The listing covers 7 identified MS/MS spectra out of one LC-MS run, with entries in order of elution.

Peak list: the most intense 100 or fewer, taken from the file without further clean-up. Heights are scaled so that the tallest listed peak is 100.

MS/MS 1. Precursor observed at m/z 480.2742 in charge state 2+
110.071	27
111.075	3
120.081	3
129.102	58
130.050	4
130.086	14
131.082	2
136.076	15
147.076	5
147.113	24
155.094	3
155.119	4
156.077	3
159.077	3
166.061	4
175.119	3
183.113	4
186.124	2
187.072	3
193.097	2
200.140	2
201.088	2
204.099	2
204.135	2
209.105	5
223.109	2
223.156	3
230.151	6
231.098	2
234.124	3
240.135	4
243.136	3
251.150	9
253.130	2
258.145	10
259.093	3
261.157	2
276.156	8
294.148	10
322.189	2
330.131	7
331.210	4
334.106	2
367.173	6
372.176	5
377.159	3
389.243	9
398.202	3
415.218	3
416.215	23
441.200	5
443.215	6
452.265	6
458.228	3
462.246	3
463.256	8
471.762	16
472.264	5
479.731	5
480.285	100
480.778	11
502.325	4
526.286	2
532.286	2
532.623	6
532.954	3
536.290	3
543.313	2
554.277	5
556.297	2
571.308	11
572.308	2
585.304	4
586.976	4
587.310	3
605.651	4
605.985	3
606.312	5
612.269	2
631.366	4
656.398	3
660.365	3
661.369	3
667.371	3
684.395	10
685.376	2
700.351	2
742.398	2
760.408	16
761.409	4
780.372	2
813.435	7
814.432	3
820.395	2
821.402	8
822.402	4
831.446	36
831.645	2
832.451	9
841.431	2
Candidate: KAEEILEK
P(correct): 0.99
Calculated monoisotopic mass: 958.5335 Da
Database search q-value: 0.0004
Fragment assignments: {"129.102": "y(1)-H2O", "130.086": "y(1)-NH3", "147.113": "y(1)", "183.113": "b(2)-NH3", "200.140": "b(2)", "258.145": "y(2)-H2O", "276.156": "y(2)", "330.131": "internal AEE", "372.176": "internal EEI", "389.243": "y(3)", "441.200": "b(4)-NH3", "443.215": "internal AEEI", "458.228": "b(4)", "471.762": "prec-NH3++", "472.264": "prec-NH3++ iso1", "502.325": "y(4)", "543.313": "a(5)", "554.277": "b(5)-NH3", "571.308": "b(5)", "572.308": "b(5) iso1", "631.366": "y(5)", "656.398": "a(6)", "667.371": "b(6)-NH3", "684.395": "b(6)", "742.398": "y(6)-H2O", "760.408": "y(6)", "761.409": "y(6) iso1", "813.435": "b(7)", "814.432": "b(7) iso1", "831.446": "y(7)", "832.451": "y(7) iso1"}

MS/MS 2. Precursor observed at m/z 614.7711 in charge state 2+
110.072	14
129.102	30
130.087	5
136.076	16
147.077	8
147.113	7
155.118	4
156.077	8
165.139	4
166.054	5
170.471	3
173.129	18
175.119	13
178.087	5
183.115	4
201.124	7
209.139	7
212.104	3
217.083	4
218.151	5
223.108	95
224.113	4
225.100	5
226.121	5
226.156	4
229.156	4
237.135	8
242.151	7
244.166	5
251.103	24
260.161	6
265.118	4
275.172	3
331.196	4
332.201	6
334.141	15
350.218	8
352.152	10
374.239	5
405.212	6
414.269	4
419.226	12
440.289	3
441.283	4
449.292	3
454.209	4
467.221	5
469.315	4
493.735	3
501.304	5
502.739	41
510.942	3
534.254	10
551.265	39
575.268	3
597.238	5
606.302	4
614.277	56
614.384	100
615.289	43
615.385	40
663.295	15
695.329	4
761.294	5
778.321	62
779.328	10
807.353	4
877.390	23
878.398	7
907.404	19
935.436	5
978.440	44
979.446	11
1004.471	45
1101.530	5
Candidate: SYTVDEDSNAK
P(correct): 0.99
Calculated monoisotopic mass: 1227.5255 Da
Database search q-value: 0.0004
Fragment assignments: {"129.102": "y(1)-H2O", "130.087": "y(1)-NH3", "136.076": "immonium Y", "147.113": "y(1)", "201.124": "y(2)-NH3", "218.151": "y(2)", "223.108": "a(2)", "224.113": "a(2) iso1", "251.103": "b(2)", "265.118": "internal YT", "334.141": "b(3)-H2O", "352.152": "b(3)", "419.226": "y(4)", "534.254": "y(5)", "663.295": "y(6)", "761.294": "y(7)-NH3", "778.321": "y(7)", "779.328": "y(7) iso1", "877.390": "y(8)", "878.398": "y(8) iso1", "978.440": "y(9)", "979.446": "y(9) iso1"}

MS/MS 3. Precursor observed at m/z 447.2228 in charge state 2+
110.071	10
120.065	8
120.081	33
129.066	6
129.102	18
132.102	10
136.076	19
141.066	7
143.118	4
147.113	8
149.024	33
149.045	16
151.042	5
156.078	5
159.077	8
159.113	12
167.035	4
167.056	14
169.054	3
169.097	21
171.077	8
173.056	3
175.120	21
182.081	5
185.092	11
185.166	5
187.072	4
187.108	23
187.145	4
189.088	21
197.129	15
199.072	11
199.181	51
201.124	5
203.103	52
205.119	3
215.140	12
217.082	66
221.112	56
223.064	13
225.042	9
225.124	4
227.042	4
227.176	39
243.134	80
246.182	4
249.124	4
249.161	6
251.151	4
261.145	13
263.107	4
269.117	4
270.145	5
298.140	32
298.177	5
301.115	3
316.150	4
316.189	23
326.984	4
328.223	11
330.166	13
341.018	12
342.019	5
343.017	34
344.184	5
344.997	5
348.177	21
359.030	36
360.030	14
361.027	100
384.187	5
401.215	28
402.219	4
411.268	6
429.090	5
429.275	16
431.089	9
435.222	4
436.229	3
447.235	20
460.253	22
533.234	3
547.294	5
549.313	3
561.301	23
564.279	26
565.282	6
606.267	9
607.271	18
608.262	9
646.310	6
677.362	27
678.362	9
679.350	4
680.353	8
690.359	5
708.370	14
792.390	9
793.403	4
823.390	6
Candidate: TDLYPER
P(correct): 0.95
Calculated monoisotopic mass: 892.4290 Da
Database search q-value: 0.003
Fragment assignments: {"136.076": "immonium Y", "175.120": "y(1)", "189.088": "a(2)", "199.072": "b(2)-H2O", "217.082": "b(2)", "330.166": "b(3)", "384.187": "y(3)-NH3", "401.215": "y(3)", "402.219": "y(3) iso1", "564.279": "y(4)", "565.282": "y(4) iso1", "677.362": "y(5)", "678.362": "y(5) iso1", "792.390": "y(6)"}

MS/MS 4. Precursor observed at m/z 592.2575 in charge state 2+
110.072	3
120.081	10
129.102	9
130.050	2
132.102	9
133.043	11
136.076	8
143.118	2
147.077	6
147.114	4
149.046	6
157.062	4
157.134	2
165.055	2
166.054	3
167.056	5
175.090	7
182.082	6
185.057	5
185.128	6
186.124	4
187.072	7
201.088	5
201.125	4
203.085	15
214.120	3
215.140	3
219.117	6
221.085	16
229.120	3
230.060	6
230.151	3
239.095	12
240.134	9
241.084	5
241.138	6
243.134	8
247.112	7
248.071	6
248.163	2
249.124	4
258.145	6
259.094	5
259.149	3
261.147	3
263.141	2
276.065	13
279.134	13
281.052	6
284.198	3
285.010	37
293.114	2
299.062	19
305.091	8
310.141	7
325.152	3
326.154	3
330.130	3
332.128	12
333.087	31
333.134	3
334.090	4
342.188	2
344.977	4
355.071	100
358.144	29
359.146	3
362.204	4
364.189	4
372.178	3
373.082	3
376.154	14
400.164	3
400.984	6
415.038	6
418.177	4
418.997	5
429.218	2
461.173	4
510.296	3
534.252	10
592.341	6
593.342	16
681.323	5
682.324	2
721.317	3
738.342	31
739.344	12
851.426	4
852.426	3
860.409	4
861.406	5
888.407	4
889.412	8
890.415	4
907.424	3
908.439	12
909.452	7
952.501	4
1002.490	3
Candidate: C[Carbamidomethyl]DGLGFGDNTK
P(correct): 0.99
Calculated monoisotopic mass: 1182.4975 Da
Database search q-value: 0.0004
Fragment assignments: {"120.081": "immonium F", "129.102": "y(1)-H2O", "133.043": "a(1)", "147.114": "y(1)", "230.151": "y(2)-H2O", "248.071": "a(2)", "248.163": "y(2)", "276.065": "b(2)", "305.091": "a(3)", "333.087": "b(3)", "334.090": "b(3) iso1", "362.204": "y(3)", "534.252": "y(5)", "681.323": "y(6)", "682.324": "y(6) iso1", "721.317": "y(7)-NH3", "738.342": "y(7)", "739.344": "y(7) iso1", "851.426": "y(8)", "852.426": "y(8) iso1"}

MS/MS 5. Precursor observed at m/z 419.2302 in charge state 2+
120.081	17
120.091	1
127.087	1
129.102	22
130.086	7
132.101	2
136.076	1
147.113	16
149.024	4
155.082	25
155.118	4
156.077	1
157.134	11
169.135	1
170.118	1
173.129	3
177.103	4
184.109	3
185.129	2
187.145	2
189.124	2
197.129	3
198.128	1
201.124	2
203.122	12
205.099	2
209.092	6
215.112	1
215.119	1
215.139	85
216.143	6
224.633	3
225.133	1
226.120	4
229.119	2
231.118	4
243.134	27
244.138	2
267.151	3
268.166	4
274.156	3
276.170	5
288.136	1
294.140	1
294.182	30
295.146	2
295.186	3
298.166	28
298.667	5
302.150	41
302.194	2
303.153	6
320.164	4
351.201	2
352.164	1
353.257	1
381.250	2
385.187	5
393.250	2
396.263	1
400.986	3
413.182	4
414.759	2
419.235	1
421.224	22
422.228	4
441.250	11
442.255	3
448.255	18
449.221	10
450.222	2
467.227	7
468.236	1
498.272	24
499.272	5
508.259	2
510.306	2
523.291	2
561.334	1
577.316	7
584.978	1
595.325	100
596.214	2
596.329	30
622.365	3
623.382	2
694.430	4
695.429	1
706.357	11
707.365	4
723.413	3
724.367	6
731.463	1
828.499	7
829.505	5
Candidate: IEPGFFK
P(correct): 0.99
Calculated monoisotopic mass: 836.4432 Da
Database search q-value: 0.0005
Fragment assignments: {"120.081": "immonium F", "127.087": "internal PG-CO", "129.102": "y(1)-H2O", "130.086": "y(1)-NH3", "147.113": "y(1)", "155.082": "internal PG", "177.103": "internal GF-CO", "205.099": "internal GF", "215.139": "a(2)", "216.143": "a(2) iso1", "243.134": "b(2)", "244.138": "b(2) iso1", "267.151": "internal FF-CO", "276.170": "y(2)-H2O", "294.182": "y(2)", "295.146": "internal FF", "295.186": "y(2) iso1", "298.166": "y(5)++", "298.667": "y(5)++ iso1", "302.150": "internal PGF", "303.153": "internal PGF iso1", "352.164": "internal GFF", "441.250": "y(3)", "442.255": "y(3) iso1", "449.221": "internal PGFF", "450.222": "internal PGFF iso1", "498.272": "y(4)", "499.272": "y(4) iso1", "595.325": "y(5)", "596.329": "y(5) iso1", "706.357": "y(6)-H2O", "707.365": "y(6)-H2O iso1", "724.367": "y(6)"}

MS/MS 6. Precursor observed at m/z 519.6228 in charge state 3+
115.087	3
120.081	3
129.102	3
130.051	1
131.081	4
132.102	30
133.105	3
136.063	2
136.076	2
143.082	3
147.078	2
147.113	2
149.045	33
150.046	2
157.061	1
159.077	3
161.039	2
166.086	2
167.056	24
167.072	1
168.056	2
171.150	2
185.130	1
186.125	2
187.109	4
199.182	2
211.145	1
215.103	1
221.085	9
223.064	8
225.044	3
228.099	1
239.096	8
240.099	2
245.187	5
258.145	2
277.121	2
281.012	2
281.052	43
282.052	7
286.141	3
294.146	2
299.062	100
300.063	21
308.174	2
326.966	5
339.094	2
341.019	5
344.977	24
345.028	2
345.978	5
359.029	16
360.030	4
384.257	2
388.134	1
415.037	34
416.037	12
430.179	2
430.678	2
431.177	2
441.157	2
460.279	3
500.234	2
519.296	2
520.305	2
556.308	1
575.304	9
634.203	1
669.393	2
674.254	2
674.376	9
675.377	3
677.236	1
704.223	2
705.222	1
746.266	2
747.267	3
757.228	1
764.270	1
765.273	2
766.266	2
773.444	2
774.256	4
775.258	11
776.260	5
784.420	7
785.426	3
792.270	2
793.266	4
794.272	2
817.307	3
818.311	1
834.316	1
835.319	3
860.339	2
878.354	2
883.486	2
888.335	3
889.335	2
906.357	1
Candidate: GKVVDGLDVVDAIEK
P(correct): 0.90
Calculated monoisotopic mass: 1555.8457 Da
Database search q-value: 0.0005
Fragment assignments: {"129.102": "y(1)-H2O", "147.113": "y(1)", "186.125": "b(2)", "258.145": "y(2)-H2O", "384.257": "b(4)", "460.279": "y(4)", "556.308": "b(6)", "575.304": "y(5)", "669.393": "b(7)", "674.376": "y(6)", "675.377": "y(6) iso1", "773.444": "y(7)", "784.420": "b(8)", "785.426": "b(8) iso1", "883.486": "b(9)"}

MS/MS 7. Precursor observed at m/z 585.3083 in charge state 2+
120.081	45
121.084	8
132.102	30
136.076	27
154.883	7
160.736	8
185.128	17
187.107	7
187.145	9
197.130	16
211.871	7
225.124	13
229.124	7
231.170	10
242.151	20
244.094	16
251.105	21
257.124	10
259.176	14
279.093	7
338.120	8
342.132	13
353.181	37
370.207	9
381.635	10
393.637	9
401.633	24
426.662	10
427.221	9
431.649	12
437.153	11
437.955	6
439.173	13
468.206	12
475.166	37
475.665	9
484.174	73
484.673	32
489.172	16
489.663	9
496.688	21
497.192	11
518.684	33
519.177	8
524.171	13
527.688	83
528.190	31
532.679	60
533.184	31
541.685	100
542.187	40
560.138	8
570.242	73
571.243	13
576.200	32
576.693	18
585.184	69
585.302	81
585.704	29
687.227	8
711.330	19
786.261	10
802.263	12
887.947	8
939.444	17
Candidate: IAGQPEDIDVI
P(correct): 0.85
Competing matches: another sequence or form - 0.15
Calculated monoisotopic mass: 1168.5976 Da
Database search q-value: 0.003
Fragment assignments: {"132.102": "y(1)", "185.128": "b(2)", "231.170": "y(2)", "242.151": "b(3)", "353.181": "b(4)-NH3", "370.207": "b(4)", "585.302": "prec++", "711.330": "b(7)", "939.444": "b(9)"}

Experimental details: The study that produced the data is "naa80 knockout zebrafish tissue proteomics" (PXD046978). The analysed material came from Danio rerio. Sample conditions: material: gut; genotype: wild type. The protein sample was treated with trypsin for digestion. Acquired on Orbitrap Exploris 480 with HCD.